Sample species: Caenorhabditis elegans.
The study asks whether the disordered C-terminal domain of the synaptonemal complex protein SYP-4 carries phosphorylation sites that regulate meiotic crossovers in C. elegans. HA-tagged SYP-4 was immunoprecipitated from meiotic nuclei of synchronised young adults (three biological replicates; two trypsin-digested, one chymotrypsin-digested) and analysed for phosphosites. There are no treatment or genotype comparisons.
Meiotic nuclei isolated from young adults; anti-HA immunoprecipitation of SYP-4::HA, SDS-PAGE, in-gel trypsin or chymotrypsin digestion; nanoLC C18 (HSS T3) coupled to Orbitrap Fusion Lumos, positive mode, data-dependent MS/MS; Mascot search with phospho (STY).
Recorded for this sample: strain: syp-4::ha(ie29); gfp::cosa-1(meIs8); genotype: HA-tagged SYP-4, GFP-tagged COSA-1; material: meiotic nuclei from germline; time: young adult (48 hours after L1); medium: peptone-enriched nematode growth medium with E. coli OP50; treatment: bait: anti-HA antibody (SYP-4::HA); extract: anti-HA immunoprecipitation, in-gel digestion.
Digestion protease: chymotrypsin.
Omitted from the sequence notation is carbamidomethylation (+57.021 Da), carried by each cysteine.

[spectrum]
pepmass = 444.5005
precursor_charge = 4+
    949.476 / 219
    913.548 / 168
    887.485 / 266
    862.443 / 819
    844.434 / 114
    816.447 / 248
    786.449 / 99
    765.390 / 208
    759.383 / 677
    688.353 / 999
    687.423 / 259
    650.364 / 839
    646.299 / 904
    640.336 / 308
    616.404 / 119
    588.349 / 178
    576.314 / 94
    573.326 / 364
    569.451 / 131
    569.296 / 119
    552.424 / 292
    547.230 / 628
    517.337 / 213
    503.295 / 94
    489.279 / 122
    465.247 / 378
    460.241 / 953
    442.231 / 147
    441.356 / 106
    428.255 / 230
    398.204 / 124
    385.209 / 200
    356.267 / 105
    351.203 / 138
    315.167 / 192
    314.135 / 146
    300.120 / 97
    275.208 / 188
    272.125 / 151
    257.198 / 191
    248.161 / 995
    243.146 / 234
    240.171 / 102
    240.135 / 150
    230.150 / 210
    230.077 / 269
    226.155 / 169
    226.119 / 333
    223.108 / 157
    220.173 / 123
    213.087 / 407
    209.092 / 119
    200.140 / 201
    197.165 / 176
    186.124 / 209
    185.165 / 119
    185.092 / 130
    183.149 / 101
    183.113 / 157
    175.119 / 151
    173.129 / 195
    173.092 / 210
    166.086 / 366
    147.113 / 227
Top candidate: KKKVIDNSPDGKNKGF, probability 0.99
Modifications: none
Precursor error: -0.5 ppm
Intensity explained: 25%
Taxon: Caenorhabditis elegans
Neutral mass: 1773.973 Da
Order not fixed by the main ion series: K3-N7, G11-K12
Fragment ions: y1 = 166.086 | y2 = 223.108 | y3 = 351.203 | y4 = 465.247 | y6 = 650.364 | y7 = 765.390 | y8 = 862.443 | y9 = 949.476 | b2 = 257.198 | b8 = 913.548 | y5-NH3 = 576.314 | y8-H2O = 844.434 | b2-NH3 = 240.171 | internal SPD = 300.120 | internal KKV = 356.267 | internal PDGK = 398.204 | internal VIDN = 442.231